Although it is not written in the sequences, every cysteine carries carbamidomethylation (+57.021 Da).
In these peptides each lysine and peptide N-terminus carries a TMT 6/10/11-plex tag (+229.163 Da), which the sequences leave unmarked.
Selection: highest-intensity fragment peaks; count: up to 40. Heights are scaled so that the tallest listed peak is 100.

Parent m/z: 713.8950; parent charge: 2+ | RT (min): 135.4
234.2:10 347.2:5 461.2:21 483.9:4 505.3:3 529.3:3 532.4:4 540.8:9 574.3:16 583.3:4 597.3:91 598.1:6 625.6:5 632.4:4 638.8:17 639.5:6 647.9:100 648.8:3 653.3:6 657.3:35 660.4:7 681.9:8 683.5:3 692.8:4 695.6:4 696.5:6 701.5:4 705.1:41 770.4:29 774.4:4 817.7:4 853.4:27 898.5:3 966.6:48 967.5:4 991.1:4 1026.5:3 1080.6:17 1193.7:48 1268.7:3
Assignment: GQNQPVLNITN (almost certain)
PTMs: only the fixed ones; Elemental formula: C58[13C]4H104N17[15N]O20; Monoisotopic mass: 1425.7779 Da; Mass error: -1.7 ppm; Bond coverage: 6 of 10; Organism: Rattus norvegicus; Measured neutral mass: 1425.775 Da; Order not fixed by the main ion series: G1-N3, P5-V6, T10-N11
What each peak is:
966.6: b7
1193.7: b9
705.1: prec-H2O++
657.3: b4
770.4: y7
853.4: b6
461.2: y4
1080.6: b8
574.3: y5
234.2: y2
639.5: b4-H2O
347.2: y3
967.5: b7 iso1
898.5: y8
529.3: b3

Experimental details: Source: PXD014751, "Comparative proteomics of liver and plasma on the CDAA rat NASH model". Taxonomy: Rattus norvegicus. Sample details: strain: Han Wistar (RjHan:WI); time: 12 weeks on diet; diet: CDAA and CSAA animals mixed in one TMT plex. Proteins were digested with trypsin. Acquisition details: instrument Orbitrap Fusion Lumos, fragmentation CID. Fragment tolerance: 0.5 m/z.